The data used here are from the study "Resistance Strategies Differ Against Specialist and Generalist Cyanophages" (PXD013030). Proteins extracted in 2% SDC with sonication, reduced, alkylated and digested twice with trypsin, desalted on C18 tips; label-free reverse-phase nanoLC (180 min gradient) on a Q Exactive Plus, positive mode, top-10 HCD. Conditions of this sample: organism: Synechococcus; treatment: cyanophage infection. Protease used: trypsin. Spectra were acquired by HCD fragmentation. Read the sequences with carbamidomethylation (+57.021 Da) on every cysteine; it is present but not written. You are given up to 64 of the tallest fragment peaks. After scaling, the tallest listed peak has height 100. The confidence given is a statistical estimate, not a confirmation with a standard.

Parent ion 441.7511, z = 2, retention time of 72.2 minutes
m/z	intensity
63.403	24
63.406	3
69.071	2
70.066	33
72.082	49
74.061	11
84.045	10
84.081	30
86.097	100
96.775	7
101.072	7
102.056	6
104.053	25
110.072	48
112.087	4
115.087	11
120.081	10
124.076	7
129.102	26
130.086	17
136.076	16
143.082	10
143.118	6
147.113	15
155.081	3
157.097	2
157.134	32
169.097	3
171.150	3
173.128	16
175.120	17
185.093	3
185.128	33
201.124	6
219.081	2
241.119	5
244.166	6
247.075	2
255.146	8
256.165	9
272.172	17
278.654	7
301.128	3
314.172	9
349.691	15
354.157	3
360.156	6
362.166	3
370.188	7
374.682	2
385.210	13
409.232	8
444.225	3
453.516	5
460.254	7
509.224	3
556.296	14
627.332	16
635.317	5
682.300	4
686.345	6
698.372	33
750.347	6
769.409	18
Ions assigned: [(175.120, "y1"), (272.172, "y2"), (409.232, "y3"), (556.296, "y4"), (278.654, "y4++"), (627.332, "y5"), (314.172, "y5++"), (698.372, "y6"), (349.691, "y6++"), (769.409, "y7"), (385.210, "y7++"), (185.128, "b2"), (256.165, "b3"), (255.146, "y2-NH3"), (157.134, "a2"), (115.087, "int(AA-CO)"), (143.082, "int(AA)"), (70.066, "immonium P"), (86.097, "immonium L/I"), (110.072, "immonium H"), (112.087, "immonium R-NH3"), (120.081, "immonium F")]
Best candidate: IAAAFHPR
ID confidence: high
PTMs: none; Calculated mass: 881.4872 Da; Precursor mass error: +0.5 ppm; Residues the ladder does not order: none